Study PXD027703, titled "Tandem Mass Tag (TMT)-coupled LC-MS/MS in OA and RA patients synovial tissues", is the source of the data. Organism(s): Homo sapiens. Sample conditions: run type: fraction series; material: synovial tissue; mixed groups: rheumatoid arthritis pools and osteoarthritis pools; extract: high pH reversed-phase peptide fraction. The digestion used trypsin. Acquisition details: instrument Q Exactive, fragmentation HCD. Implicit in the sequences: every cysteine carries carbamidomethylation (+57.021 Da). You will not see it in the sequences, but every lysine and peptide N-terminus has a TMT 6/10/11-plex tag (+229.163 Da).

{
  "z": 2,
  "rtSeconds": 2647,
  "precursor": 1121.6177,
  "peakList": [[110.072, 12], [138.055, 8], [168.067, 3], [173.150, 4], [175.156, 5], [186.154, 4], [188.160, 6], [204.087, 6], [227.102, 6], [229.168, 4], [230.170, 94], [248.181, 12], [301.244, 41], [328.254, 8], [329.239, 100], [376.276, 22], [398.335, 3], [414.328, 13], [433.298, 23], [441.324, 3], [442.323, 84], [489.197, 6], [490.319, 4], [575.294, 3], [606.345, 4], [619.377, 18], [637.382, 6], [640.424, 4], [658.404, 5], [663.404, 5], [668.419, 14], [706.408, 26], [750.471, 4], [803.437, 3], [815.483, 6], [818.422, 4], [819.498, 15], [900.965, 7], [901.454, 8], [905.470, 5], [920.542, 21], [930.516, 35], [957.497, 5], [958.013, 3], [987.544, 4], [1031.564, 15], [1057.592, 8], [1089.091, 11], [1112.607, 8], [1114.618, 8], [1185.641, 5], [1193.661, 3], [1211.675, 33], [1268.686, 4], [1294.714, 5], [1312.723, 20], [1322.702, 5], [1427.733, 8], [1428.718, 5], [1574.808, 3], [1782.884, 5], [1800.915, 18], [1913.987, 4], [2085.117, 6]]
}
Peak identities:
| m/z | ion |
|---|---|
| 376.276 | y1 +K |
| 433.298 | y2 +G |
| 619.377 | y3 +W |
| 706.408 | y4 +S |
| 819.498 | y5 +L |
| 920.542 | y6 +T |
| 1057.592 | y7 +H |
| 1114.618 | y8 +G |
| 1211.675 | y9 +P |
| 606.345 | y9++ |
| 1312.723 | y10 +T |
| 1427.733 | y11 +D |
| 1574.808 | y12 +F |
| 1800.915 | y14 +PE |
| 900.965 | y14++ |
| 1913.987 | y15 +L |
| 957.497 | y15++ |
| 329.239 | b1 +V |
| 442.323 | b2 +L |
| 668.419 | b4 +PE |
| 815.483 | b5 +F |
| 930.516 | b6 +D |
| 1031.564 | b7 +T |
| 1185.641 | b9 +PG |
| 1322.702 | b10 +H |
| 905.470 | b14++ |
| 1193.661 | y9-H2O |
| 1294.714 | y10-H2O |
| 1782.884 | y14-H2O |
| 803.437 | b13-H2O++ |
| 301.244 | a1 |
| 414.328 | a2 |
| 640.424 | a4 |
| 1112.607 | parent-H2O++ |
| 227.102 | int PE |
| 489.197 | int PEFD |
| 110.072 | imm(H) |
| 230.170 | whole tag |
Top candidate: VLPEFDTPGHTLSWGK
How sure: 0.99
Also possible: none found
Modifications: only the fixed ones
Molecular formula: C99[13C]8H162N22[15N]2O28
Precursor error: +0.4 ppm
Share of listed intensity explained: 84%
Cleavages seen: 14 of 15
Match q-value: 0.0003
Protein match: Beta-hexosaminidase subunit beta (HEXB, P07686)
Location: 285-300
Taxon: Homo sapiens
Observed mass: 2241.221 Da
Residues whose order the peaks leave open: P3-E4